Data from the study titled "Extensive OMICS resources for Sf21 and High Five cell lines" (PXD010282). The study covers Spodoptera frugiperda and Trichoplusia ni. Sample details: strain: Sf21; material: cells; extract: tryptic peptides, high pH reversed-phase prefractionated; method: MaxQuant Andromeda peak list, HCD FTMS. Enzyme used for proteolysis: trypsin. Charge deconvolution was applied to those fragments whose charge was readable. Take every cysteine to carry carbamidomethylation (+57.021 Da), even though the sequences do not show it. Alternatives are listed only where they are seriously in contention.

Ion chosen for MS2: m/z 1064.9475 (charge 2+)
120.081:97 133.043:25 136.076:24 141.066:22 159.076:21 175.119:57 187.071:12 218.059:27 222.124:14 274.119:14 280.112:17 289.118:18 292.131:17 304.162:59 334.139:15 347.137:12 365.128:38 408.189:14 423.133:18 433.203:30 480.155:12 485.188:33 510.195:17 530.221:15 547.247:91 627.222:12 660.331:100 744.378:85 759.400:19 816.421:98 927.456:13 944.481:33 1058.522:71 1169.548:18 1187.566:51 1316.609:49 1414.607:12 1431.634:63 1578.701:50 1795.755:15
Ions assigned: y(1) +R = 175.119, y(2) +E = 304.162, y(3) +E = 433.203, y(4) +N = 547.247, y(5) +I = 660.331, y(6) +V = 759.400, y(7) +G = 816.421, y(8) +Q = 944.481, y(9) +N = 1058.522, y(10) +E = 1187.566, y(11) +E = 1316.609, y(12) +D = 1431.634, y(13) +F = 1578.701, y(15) +GC = 1795.755, b(2) +N[Deamidated]A = 187.071, b(3) +F = 334.139, y(4)-NH3 = 530.221, y(8)-NH3 = 927.456, y(10)-H2O = 1169.548, y(12)-NH3 = 1414.607, a(2) = 159.076, internal GC = 218.059, internal FGC = 365.128, internal CFD = 423.133, internal GCFD = 480.155, imm(F) = 120.081, imm(C(cam)) = 133.043
Top candidate: N[Deamidated]AFGCFDEENQGVINEER (prob. 98%)
Elemental formula: C88H129N25O35S
Monoisotopic mass: 2127.8804 Da
Intensity explained: 79%
Backbone bonds with an ion: 15 of 17
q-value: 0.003
Protein: Myosin regulatory light chain sqh (LOC118274584, A0A2H1W6X1)
Species: Spodoptera frugiperda
Measured neutral mass: 2127.880 Da
Stretches of unproven order: N1-A2, G4-C5